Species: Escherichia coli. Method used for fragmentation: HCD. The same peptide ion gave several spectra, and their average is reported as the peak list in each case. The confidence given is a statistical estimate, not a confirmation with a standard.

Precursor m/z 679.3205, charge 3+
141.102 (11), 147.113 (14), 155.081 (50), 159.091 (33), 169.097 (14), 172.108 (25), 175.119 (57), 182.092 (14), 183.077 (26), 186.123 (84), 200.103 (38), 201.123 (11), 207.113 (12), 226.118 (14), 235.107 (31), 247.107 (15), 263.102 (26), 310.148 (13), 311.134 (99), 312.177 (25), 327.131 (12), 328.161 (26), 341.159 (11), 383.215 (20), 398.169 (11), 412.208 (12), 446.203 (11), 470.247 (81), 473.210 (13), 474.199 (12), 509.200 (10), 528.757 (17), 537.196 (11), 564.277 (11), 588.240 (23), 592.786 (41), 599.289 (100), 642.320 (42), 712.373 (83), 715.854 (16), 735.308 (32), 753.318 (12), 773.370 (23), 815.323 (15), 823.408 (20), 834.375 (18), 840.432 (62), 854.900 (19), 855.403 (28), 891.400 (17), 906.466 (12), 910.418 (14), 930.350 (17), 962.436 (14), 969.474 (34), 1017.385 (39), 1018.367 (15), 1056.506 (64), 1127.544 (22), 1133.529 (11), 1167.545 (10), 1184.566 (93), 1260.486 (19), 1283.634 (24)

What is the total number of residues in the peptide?
18 residues in total.

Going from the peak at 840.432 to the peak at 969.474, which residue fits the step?
Taking the difference yields 129.042, in agreement with glutamate (E), residue mass 129.043.

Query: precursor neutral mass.
2034.940 Da, the result of (m/z minus 1.00728) times 3.

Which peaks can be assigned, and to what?
y1 +R at 175.119, y2 +H at 312.177, y3 +A at 383.215, y4 +S at 470.247, y5 +E at 599.289, y6 +L at 712.373, y7 +Q at 840.432, y8 +E at 969.474, y9 +S at 1056.506, y9++ at 528.757, y10 +A at 1127.544, y10++ at 564.277, y11 +G at 1184.566, y11++ at 592.786, y12 +V at 1283.634, y12++ at 642.320, y13++ +F at 715.854, y14++ +N(+0.98) at 773.370, y15++ +Y at 854.900, b2 +QA at 200.103, b3 +Q at 328.161, b6 +YN(+0.98)F at 753.318, y7-NH3 at 823.408, y7-NH3++ at 412.208, y11-NH3 at 1167.545, y16-NH3++ at 910.418, b2-H2O at 182.092, b2-NH3 at 183.077, b3-H2O at 310.148, b3-NH3 at 311.134, b4-H2O at 473.210, b4-NH3 at 474.199, b5-H2O at 588.240, b6-H2O at 735.308, b7-H2O at 834.375, b8-H2O at 891.400, b9-H2O at 962.436, a2 at 172.108, internal N(+0.98)F-CO at 235.107, internal N(+0.98)F at 263.102, y15++ iso1 at 855.403

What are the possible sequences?
QAQYN(+0.98)FVGASEQLESAHR
Match confidence: almost certain

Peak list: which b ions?
b2, b3 and b6.

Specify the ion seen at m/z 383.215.
The m/z 383.215 peak is y3, meaning the last 3 residues (AHR), charge 1+.

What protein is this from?
Outer membrane protein TolC (tolC, P02930), residues 326 to 343.

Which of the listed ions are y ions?
y1, y2, y3, y4, y5, y6, y7, y8, y9, y10, y11, y12, y13, y14 and y15.